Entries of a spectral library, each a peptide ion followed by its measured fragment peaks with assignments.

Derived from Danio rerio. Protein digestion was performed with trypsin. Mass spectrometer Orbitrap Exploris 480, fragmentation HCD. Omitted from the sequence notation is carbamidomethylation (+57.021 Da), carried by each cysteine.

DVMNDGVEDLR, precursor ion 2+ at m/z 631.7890
110.072 49
120.081 93
129.103 108
136.076 57
143.118 63
147.077 57
159.077 45
166.054 75
171.113 50
175.120 101 y1
183.114 52
185.165 58
187.073 222
187.108 999 a2
187.143 52
197.130 47
199.180 60
201.088 120
201.124 119 int(VE-CO)
213.161 121
215.103 419 b2
215.139 237
217.084 55
219.098 61
227.176 67
229.119 65 int(VE)
230.079 69 int(ND)
242.152 55
243.134 407
246.092 87 int(MN)
246.128 49
272.126 52 int(DGV)
272.159 150
274.122 96
284.161 78
288.203 521 y2
297.155 59
300.120 49
300.156 819
301.120 51
315.167 63
316.169 63
332.182 123
345.160 222 int(VMN)
361.118 45 int(MND)
400.257 47
401.112 58
401.260 57
403.231 80 y3
411.246 60
413.240 114
429.192 58
429.254 93
514.273 58
532.273 258 y4
599.259 67
688.364 626 y6
803.390 465 y7
900.414 160 y8-NH3
917.434 699 y8
917.659 51
1031.454 123 y9-NH3
1048.476 516 y9
1158.503 46
Probability correct: 0.99

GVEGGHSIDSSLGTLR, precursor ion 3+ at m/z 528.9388
110.071 149 immonium H
120.081 992
129.102 999 a2
136.076 706
147.113 58
157.097 214 b2
169.098 168
169.134 300
173.129 68
175.120 84 y1
182.082 58
185.129 58
191.119 83
197.128 132
201.124 64
212.103 98
215.140 114
229.119 61
242.114 319
246.146 62
249.159 128
262.140 104
268.165 89
269.169 89
277.155 67
283.145 607
292.131 94
311.141 71
313.187 577
335.148 64
341.180 313
343.198 482
344.201 746
370.210 87
373.137 68
375.226 102
380.193 127
385.245 329 int(LGTL)
398.205 212
412.217 147
428.261 71 y4-H2O
446.273 466 y4
450.175 63
468.188 71
511.293 77
559.359 163 y5
569.342 159
575.303 172
593.316 58 y11^2+
646.387 84 y6
650.338 66 y13^2+
690.334 79
696.848 68 b15-H2O^2+
705.855 227 b15^2+
714.856 179 y14^2+
726.380 62
733.423 163 y7
747.353 966
848.448 222 y8
852.366 75
910.421 355
961.532 134 y9
1008.448 83 b11-H2O
1048.566 287 y10
Probability correct: 0.99

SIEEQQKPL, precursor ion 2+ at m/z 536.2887
110.071 73
120.081 167
129.102 354
130.086 63
136.076 78
145.097 51
147.113 181
149.046 30
166.053 46
169.134 62
173.093 35
173.129 999 a2
197.129 80
201.124 230 b2
215.140 36
229.155 301 y2
233.134 32
233.165 266
239.152 77
240.100 55
240.136 205
241.081 75
243.136 43
244.167 41
249.098 64
257.126 64
257.162 73
258.111 41
258.145 379
260.197 58
261.160 274
272.161 199
276.100 81
276.156 394
278.116 34
279.135 56
281.052 43
299.063 131
304.133 122
318.151 33
330.166 47 b3
348.167 73
357.250 107 y3
367.211 41
369.140 119 int(EEQ-H2O)
386.168 70 int(EQQ)
387.155 35 int(EEQ)
389.238 121
390.204 74
415.036 64
472.280 65
485.311 34 y4
497.198 53
515.214 64 int(EEQQ)
518.293 37
596.348 37 y5-NH3
613.371 34 y5
636.291 44
742.411 51 y6
787.367 32
827.475 42
853.455 33
854.437 32
871.453 151 y7
Probability correct: 0.99